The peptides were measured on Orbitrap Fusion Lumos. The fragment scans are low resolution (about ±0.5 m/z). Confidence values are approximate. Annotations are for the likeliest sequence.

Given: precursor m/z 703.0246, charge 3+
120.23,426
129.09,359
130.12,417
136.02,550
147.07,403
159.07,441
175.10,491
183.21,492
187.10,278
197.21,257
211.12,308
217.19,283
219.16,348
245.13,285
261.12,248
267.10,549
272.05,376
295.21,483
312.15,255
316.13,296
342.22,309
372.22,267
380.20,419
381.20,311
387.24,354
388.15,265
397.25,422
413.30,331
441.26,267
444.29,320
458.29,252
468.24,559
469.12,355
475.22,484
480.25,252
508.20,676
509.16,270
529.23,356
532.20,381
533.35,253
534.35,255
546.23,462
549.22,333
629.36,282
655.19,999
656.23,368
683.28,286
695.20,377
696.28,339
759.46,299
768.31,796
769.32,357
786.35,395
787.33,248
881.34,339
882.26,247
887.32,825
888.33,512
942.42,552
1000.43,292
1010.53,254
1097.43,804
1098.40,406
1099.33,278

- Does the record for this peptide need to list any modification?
  Yes, namely acetylation on the N-terminus.

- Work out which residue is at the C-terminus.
  It is arginine (R).

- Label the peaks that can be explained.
  120.23: immonium F, 130.12: b_1+, 159.07: immonium W, 175.10: y_1+, 380.20: b_3+, 444.29: y_7++, 475.22: y_3+, 480.25: a_4+, 508.20: b_4+, 509.16: b_4+ iso1, 546.23: y_4+, 549.22: y_9++, 655.19: b_5+, 656.23: b_5+ iso1, 683.28: y_5+, 768.31: b_6+, 769.32: b_6+ iso1, 786.35: y_6+, 787.33: y_6+ iso1, 887.32: y_7+, 888.33: y_7+ iso1, 1000.43: y_8+, 1010.53: b_8+, 1097.43: y_9+, 1098.40: y_9+ iso1

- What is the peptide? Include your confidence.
    (ac)-SLHQFLLEPITCHAWNR - 0.99

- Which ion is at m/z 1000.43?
  Identity of m/z 1000.43: y_8+ - the last 8 residues (ITCHAWNR), charge 1+.

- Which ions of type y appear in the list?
  y1, y3, y4, y5, y6, y7, y8 and y9.

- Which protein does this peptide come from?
  Actin-related protein 2/3 complex subunit 1A (Arpc1a, Q9R0Q6), residues 2 to 18.

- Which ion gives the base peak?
  The peak at m/z 655.19 is b_5+: the first 5 residues (SLHQF), charge 1+.